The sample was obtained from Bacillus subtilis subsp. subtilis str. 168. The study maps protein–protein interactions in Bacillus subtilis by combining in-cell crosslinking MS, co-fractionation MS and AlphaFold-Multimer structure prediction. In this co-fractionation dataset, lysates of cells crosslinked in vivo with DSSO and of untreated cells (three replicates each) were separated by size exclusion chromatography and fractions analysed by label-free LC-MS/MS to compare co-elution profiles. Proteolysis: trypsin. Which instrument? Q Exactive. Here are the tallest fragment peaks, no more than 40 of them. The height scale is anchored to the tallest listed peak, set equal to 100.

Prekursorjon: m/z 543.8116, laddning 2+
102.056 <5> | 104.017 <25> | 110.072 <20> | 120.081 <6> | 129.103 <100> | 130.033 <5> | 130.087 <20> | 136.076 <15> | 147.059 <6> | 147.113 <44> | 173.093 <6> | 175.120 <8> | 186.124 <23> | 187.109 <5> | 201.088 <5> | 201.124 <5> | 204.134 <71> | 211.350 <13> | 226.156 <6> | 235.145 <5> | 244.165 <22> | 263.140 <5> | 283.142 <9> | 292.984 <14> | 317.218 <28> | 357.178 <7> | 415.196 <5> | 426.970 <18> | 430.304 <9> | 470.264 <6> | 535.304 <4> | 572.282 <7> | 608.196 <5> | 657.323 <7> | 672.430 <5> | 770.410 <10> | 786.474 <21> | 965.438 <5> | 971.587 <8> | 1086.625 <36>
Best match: N(deam)GKNELLLGK - near certain, 99%
Modified residues: deamidation on N1; Molecular formula: C47H83N13O16; Intensity explained: 68%; Backbone bonds with an ion: 7 of 9; Protein match: Uncharacterized zinc protease YmxG (ymxG, Q04805); Position in protein: 356-365; Taxon: Bacillus subtilis; Neutral mass: 1085.609 Da; Order not shown by the fragments: G2-K3, E5-L6
Explained peaks:
102.056 <5> "E immonium" | 104.017 <25> "?" | 110.072 <20> "?" | 120.081 <6> "?" | 129.103 <100> "y1-H2O" | 130.033 <5> "?" | 130.087 <20> "y1-NH3" | 136.076 <15> "?" | 147.059 <6> "?" | 147.113 <44> "y1" | 173.093 <6> "?" | 175.120 <8> "?" | 186.124 <23> "y2-H2O" | 187.109 <5> "y2-NH3" | 201.088 <5> "?" | 201.124 <5> "?" | 204.134 <71> "y2" | 211.350 <13> "?" | 226.156 <6> "?" | 235.145 <5> "?" | 244.165 <22> "?" | 263.140 <5> "?" | 283.142 <9> "b3-H2O" | 292.984 <14> "?" | 317.218 <28> "y3" | 357.178 <7> "internal NEL" | 415.196 <5> "b4" | 426.970 <18> "?" | 430.304 <9> "y4" | 470.264 <6> "internal NELL" | 535.304 <4> "precursor-NH3^2" | 572.282 <7> "?" | 608.196 <5> "?" | 657.323 <7> "b6" | 672.430 <5> "y6" | 770.410 <10> "b7" | 786.474 <21> "y7" | 965.438 <5> "?" | 971.587 <8> "y9" | 1086.625 <36> "precursor"